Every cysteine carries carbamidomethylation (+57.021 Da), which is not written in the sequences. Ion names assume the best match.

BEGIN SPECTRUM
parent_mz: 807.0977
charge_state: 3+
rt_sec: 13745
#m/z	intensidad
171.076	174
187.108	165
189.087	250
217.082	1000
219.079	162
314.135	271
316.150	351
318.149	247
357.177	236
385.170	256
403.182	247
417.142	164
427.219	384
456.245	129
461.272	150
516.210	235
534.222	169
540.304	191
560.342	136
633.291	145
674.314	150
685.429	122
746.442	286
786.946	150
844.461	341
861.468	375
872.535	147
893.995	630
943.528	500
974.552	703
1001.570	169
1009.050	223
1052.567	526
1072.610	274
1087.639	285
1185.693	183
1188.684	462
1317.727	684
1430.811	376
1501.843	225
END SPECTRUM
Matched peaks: {"217.08": "b2", "974.55": "y9", "1317.73": "y12", "894.00": "y17++", "1052.57": "y20++", "943.53": "y18++", "1188.68": "y11", "1430.81": "y13", "861.47": "y8", "316.15": "b3", "844.46": "y16++", "746.44": "y7", "1087.64": "y10", "385.17": "b4-H2O", "189.09": "a2", "318.15": "int(VSM)", "403.18": "b4", "357.18": "int(VDAA)", "516.21": "b5-H2O", "1501.84": "y14", "1009.05": "y19++", "534.22": "b5", "187.11": "int(VS)", "219.08": "int(SM)", "786.95": "y15++", "461.27": "y4", "633.29": "b6", "560.34": "y5"}
Assignment: TDVSMVVDAAIETIIDSVVEGKK
Est. probability: 0.99
Calculated mass: 2418.2564 Da
Explained intensity: 80%
Cleavages seen: 17 of 22
Precursor neutral mass: 2418.271 Da
Order taken from the database: T1-D2, S17-V18, E20-K23

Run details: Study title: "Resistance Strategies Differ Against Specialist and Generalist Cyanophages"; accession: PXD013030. Experimental condition: organism: Synechococcus; treatment: cyanophage infection. Peptides were produced with trypsin as the protease. For these measurements the instrument was Q Exactive and fragmentation was done by HCD.